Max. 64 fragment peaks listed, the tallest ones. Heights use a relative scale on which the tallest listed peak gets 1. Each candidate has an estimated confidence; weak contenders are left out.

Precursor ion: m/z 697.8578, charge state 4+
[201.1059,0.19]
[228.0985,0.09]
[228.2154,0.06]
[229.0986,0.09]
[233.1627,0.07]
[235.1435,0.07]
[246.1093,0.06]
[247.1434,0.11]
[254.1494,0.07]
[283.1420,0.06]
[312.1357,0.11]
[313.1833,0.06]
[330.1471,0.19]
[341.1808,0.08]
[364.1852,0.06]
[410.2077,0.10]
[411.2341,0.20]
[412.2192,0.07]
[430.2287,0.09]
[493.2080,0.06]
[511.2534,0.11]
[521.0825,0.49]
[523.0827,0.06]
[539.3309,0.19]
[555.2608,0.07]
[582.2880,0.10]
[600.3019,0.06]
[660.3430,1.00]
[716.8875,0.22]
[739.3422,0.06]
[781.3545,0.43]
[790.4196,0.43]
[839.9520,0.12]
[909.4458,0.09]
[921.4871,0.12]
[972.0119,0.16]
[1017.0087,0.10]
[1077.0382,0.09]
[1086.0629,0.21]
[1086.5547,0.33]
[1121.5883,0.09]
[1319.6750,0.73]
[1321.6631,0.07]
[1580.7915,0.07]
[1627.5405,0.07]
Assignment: STSGTLAPMTYVFIPANKKPETC(+57.02)FK (almost certain, 98%)
Calculated mass: 2787.3976 Da
Explained intensity: 70%
Bonds covered: 12 of 24
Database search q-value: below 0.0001
Order taken from the database: S1-L6, P8-M9, P15-K18, P20-E21, T22-F24
Labelled peaks: int TSG-H2O = 228.0985, int TSG = 246.1093, int VF = 247.1434, int PAN = 283.1420, int PMT-H2O = 312.1357, int PMT = 330.1471, int TYV = 364.1852, int YVF = 410.2077, int PANK = 411.2341, int TYVF = 511.2534, int PANKK = 539.3309, y4+ = 555.2608, b7-H2O+ = 600.3019, y11++ = 660.3430, y12++ = 716.8875, y6+ = 781.3545, y13++ = 790.4196, y14++ = 839.9520, y7+ = 909.4458, y15++ = 921.4871, y16++ = 972.0119, y18-H2O++ = 1077.0382, y18++ = 1086.0629, y19++ = 1121.5883, y11+ = 1319.6750, b24++ = 1321.6631

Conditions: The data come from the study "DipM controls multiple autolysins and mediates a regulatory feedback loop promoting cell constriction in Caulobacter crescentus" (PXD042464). Sample origin: Caulobacter vibrioides. Sample conditions: strain: NA1000 derivative; material: cells; extract: anti-FLAG co-immunoprecipitation after formaldehyde crosslinking. The sample was digested using trypsin. Instrument: Q Exactive Plus, HCD.